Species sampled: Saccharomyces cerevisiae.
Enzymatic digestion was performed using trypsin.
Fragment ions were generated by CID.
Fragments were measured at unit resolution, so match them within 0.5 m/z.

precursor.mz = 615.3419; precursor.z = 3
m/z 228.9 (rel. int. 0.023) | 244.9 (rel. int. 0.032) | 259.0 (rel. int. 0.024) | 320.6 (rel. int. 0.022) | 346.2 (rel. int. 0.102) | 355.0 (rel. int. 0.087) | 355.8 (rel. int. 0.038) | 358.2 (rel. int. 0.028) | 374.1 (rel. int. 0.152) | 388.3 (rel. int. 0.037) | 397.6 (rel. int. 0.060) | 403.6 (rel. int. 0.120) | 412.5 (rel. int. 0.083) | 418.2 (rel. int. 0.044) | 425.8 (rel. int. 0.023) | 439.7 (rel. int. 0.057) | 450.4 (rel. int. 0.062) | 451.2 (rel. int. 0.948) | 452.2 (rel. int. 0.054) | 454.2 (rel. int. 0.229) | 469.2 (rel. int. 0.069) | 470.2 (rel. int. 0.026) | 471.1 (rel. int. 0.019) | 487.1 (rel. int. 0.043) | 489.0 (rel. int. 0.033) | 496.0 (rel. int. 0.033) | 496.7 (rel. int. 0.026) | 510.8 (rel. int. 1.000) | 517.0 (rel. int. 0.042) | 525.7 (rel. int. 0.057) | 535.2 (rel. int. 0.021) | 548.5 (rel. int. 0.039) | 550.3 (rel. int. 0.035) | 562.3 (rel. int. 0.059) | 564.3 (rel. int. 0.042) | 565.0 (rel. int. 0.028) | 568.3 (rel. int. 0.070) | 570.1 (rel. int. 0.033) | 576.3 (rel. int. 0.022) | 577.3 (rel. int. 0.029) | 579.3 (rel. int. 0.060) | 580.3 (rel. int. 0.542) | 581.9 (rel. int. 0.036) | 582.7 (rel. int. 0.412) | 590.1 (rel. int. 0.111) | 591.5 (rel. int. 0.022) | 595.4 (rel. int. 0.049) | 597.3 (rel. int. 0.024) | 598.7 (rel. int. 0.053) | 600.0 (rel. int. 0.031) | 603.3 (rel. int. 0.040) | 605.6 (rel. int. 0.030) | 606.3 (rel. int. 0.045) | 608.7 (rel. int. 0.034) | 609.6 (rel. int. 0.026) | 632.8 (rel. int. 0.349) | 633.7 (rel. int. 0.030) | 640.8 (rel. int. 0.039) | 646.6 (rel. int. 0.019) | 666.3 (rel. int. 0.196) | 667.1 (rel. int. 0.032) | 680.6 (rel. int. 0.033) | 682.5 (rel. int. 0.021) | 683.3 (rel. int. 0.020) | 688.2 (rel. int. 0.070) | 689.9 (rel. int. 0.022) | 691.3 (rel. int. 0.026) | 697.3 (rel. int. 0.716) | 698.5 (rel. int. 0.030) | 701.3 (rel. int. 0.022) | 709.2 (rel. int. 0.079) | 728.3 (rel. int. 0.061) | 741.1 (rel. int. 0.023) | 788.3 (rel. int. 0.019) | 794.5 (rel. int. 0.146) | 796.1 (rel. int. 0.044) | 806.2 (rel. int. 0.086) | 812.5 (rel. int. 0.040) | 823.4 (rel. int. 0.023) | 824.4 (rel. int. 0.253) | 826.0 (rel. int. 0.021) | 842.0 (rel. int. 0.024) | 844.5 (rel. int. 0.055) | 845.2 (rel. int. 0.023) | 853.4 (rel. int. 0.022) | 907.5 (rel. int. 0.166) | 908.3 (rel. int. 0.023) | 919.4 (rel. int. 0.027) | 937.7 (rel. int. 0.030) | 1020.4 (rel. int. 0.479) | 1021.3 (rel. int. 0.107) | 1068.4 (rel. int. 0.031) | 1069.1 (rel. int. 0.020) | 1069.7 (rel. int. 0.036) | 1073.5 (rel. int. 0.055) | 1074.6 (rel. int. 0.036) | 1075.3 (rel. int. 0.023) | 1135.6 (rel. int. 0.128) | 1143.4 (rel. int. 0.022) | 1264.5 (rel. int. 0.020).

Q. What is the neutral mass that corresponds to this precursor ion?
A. The value is 1843.004 Da, the product of (m/z − 1.00728) and 3.

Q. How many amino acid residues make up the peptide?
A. 13 residues in total.

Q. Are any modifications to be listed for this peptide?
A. Yes, as follows: acetylation on the N-terminus and an iTRAQ 8-plex tag on K13.

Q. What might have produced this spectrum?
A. (+42.01)-ADRPAIQLIDEEK(+304.21), 0.99

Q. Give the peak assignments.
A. 510.8 (b9++); 451.2 (y1); 697.3 (b12++); 580.3 (y2); 1020.4 (b9); 632.8 (b11++); 824.4 (y4); 454.2 (b8++ or a4); 666.3 (b6); 907.5 (b8); 794.5 (b7); 1135.6 (b10); 590.1 (y7++); 1021.3 (b9 M+1); 568.3 (b10++); 562.3 (y2-H2O); 525.7 (y6++); 452.2 (y1 M+1); 908.3 (b8 M+1); 535.2 (b5-H2O); 1264.5 (b11)

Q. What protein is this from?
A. Protein SEY1 (SEY1, Q99287), residues 2 to 14.

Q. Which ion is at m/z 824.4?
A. Ion y4 is the peak at m/z 824.4: the last 4 residues (DEEK), charge 1+.

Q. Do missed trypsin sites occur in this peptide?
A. Missed sites: 0.

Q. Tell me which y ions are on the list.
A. y1, y2, y4, y6 and y7.